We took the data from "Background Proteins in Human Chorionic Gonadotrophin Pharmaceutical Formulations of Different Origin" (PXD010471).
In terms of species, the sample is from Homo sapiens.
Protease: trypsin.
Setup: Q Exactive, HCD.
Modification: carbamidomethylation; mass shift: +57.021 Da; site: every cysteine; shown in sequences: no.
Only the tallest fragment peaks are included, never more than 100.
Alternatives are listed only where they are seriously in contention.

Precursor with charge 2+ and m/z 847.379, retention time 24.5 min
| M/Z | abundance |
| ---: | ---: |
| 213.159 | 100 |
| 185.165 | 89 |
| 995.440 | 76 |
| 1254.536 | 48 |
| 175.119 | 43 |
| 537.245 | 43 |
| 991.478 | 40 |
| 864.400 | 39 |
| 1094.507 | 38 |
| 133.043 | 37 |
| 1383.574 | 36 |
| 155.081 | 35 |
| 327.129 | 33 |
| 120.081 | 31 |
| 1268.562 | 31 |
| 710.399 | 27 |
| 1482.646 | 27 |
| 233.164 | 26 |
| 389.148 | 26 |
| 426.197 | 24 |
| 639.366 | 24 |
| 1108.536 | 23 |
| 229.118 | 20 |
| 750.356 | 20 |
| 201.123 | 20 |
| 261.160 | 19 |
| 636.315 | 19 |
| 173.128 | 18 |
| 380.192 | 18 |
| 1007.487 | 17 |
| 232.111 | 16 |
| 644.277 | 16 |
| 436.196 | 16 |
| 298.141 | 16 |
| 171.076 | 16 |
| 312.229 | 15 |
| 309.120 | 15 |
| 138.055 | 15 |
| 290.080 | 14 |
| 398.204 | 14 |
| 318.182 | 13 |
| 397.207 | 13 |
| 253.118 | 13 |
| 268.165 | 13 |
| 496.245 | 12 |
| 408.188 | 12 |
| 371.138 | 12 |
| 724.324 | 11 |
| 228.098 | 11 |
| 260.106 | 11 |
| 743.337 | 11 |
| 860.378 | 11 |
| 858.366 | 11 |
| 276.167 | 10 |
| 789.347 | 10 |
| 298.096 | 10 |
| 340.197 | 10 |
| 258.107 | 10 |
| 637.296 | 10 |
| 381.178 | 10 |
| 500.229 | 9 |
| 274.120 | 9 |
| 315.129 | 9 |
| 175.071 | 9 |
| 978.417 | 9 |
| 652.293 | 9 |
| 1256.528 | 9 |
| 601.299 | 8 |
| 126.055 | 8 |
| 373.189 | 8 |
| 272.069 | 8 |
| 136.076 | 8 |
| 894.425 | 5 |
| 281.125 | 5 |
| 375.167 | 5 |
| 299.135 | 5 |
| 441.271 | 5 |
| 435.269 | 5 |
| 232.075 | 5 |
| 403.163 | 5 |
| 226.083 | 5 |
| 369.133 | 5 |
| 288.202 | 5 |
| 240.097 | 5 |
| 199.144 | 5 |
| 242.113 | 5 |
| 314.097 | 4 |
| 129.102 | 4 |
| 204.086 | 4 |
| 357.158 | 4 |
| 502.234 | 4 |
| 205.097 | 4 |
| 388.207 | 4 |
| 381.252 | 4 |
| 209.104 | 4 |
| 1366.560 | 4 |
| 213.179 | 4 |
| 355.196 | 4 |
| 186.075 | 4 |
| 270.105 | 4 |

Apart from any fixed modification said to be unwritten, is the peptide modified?
Yes. Present: cyclisation to pyroglutamate on the N-terminus.

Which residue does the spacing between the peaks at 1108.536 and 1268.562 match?
The difference is 160.026, which corresponds to cysteine (C) with carbamidomethylation, residue mass 160.031.

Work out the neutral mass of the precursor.
1692.743 Da; that is (m/z − 1.00728) times 2.

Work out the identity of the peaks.
y1 at 175.119 | y2 at 288.202 | y3 at 435.269 | y5 at 639.366 | y6 at 710.399 | y8 at 1007.487 | y9 at 1108.536 | y10 at 1268.562 | b2 at 226.083 | b3 at 327.129 | b4 at 426.197 | b3-H2O at 309.120 | b4-H2O at 408.188 | a3 at 299.135 | a4 at 398.204 | imm F at 120.081 | imm C(cam) at 133.043

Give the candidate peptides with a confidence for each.
[-17.0265]-QNTVCTCHAGFFLR
Posterior probability: 99%
Looks chimeric with: LVVECVMNNVTCTR [z=2] - b2 at 213.159 | y2 at 276.167 | b3 at 312.229 | y3 at 436.196 | b4 at 441.271 | y4 at 537.245 | b5 at 601.299 | y5 at 636.315 | y6 at 750.356 | y7 at 864.400 | y8 at 995.440 | y9 at 1094.507 | y10 at 1254.536 | y11 at 1383.574 | y12 at 1482.646